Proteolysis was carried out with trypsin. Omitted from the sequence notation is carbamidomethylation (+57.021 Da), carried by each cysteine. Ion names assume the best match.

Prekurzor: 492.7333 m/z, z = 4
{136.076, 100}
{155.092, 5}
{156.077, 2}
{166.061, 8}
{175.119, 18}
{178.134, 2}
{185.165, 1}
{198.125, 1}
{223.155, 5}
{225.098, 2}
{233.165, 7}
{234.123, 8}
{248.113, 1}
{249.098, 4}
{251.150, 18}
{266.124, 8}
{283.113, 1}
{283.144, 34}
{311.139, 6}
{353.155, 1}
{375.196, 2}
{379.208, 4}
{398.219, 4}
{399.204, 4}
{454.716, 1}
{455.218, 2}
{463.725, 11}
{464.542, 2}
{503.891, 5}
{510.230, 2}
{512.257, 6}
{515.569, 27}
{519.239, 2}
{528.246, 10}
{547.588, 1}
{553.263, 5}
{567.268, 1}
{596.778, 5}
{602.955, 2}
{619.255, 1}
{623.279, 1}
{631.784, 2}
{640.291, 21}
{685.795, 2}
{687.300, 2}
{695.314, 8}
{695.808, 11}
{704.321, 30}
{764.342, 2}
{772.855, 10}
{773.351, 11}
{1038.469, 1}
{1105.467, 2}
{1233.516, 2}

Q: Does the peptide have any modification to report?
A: No, there is none to report.

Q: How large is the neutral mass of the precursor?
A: Evaluating 4 × (m/z − 1.00728) gives 1966.904 Da.

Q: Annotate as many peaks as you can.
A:
- imm. Y, 136.076
- y1, 175.119
- internal LH-CO, 223.155
- internal SH, 225.098
- internal LH, 251.150
- internal HQ, 266.124
- a2, 283.144
- b2, 311.139
- internal HQS, 353.155
- y3, 375.196
- internal LHQ, 379.208
- internal FLH, 398.219
- y6++, 399.204
- y7-H2O++, 454.716
- y7++, 463.725
- y4, 512.257
- y12+++, 515.569
- y8-H2O++, 519.239
- y8++, 528.246
- y13+++, 553.263
- y9++, 596.778
- y10-NH3++, 631.784
- y10++, 640.291
- y11-H2O++, 695.314
- y11-NH3++, 695.808
- y11++, 704.321
- y12-NH3++, 764.342
- y12++, 772.855
- y12++ isotope, 773.351

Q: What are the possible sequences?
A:
  YFLHQSHEEREHAER | very strong, 99%

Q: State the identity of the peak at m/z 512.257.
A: m/z 512.257 represents y4, namely the last 4 residues (HAER), charge 1+.

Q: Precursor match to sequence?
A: +0.3 ppm, based on a calculated m/z of 492.7331.

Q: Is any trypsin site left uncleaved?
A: The number of missed sites is 1: after R10.